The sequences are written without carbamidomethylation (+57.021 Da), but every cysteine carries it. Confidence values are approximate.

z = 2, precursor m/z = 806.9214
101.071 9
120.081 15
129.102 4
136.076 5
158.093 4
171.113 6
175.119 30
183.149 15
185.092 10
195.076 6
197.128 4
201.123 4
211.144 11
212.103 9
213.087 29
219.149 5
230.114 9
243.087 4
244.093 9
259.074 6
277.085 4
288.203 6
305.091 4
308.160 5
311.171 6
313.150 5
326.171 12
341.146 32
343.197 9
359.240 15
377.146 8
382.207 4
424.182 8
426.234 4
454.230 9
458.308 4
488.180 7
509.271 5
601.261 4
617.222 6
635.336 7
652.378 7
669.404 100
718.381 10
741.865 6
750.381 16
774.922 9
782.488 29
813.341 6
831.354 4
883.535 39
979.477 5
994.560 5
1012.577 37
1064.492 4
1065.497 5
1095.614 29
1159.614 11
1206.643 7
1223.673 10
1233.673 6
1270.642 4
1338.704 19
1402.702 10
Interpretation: LPDQM[+15.9949]ETLPNVALR, 99%
Formula: C69H117N19O23S | Theoretical neutral mass: 1611.8290 Da | Mass error: -0.5 ppm | Matched intensity: 84% | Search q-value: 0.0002 | From protein: NADPH dehydrogenase subunit 4 (ndhD4, Q8VPU9) | Location: 435-448 | Taxon: Synechococcus elongatus
Peaks accounted for: 669.40 -> y6 | 883.54 -> y8 | 1012.58 -> y9 | 341.15 -> PDQ internal | 175.12 -> y1 | 1095.61 -> y10-CH4SO | 213.09 -> PD internal | 782.49 -> y7 | 1338.70 -> y12-CH4SO | 750.38 -> y13²⁺ | 359.24 -> y3 | 183.15 -> a2 | 326.17 -> b3 | 211.14 -> b2 | 1159.61 -> y10 | 718.38 -> y13-CH4SO²⁺ | 1402.70 -> y12 | 1223.67 -> y11-CH4SO | 185.09 -> PD-CO internal | 244.09 -> DQ internal | 101.07 -> imm Q | 454.23 -> b4 | 774.92 -> prec-CH4SO²⁺ | 212.10 -> PN internal | 488.18 -> PDQM[+15.9949] internal | 652.38 -> y6-NH3 | 635.34 -> y11-H2O²⁺ | 311.17 -> PNV internal | 741.87 -> y13-NH3²⁺ | 813.34 -> b7-H2O | 288.20 -> y2 | 171.11 -> VA internal | 617.22 -> PDQM[+15.9949]E internal | 259.07 -> M[+15.9949]E-H2O internal | 994.56 -> y9-H2O | 308.16 -> b3-H2O | 158.09 -> y1-NH3 | 458.31 -> y4 | 382.21 -> PNVA internal | 601.26 -> b5 | 831.35 -> b7 | 426.23 -> a4 | 277.09 -> M[+15.9949]E internal | 1270.64 -> y11-NH3

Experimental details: organism=Synechococcus elongatus PCC 7942 = FACHB-805. The sample: strain: PCC 7942; material: isolated thylakoid membranes; genotype: wild type; medium: BG11; treatment: growth light (40 µmol photons m-2 s-1); time: 14 days. The digesting enzyme was trypsin. Instrument = Q Exactive.